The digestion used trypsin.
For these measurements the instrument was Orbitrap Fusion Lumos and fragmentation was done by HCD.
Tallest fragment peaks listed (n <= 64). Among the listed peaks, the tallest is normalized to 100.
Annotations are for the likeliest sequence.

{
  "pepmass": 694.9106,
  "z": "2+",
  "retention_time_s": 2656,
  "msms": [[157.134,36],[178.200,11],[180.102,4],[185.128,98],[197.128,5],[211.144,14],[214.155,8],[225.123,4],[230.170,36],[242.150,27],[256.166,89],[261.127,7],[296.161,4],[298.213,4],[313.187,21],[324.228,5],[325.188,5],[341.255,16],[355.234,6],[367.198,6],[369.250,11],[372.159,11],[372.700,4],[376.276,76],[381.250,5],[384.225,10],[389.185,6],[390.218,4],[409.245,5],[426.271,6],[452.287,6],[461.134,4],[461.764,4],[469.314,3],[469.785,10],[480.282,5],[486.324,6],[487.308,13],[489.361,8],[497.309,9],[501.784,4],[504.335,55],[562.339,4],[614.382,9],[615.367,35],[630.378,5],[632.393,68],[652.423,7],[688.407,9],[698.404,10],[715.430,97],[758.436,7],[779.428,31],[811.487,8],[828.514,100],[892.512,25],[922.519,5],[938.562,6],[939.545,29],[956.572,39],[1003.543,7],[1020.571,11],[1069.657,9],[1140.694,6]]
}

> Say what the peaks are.
ion	m/z
y1 +K[TMT6plex]	376.276
y2 +Q	504.335
y3 +Q	632.393
y4 +M[Oxidation]	779.428
y5 +L	892.512
y6 +Q	1020.571
b2 +LA	185.128
b3 +A	256.166
b4 +L	369.250
b5 +Q	497.309
y2-18	486.324
y2-17	487.308
y3-18	614.382
y3-17	615.367
y4-64	715.430
y5-64	828.514
y6-64	956.572
y6-17	1003.543
y7-64	1069.657
y8-64	1140.694
b5-17	480.282
a2	157.134
a4	341.255
a5	469.314
LQ-28 internal	214.155
LQ internal	242.150
LM[Oxidation] internal	261.127
ALQ internal	313.187
LQL internal	355.234
AALQ internal	384.225
QLM[Oxidation] internal	389.185
ALQL internal	426.271
intact tag	230.170

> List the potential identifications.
{"LAALQLM[Oxidation]QQK[TMT6plex]": "secure"}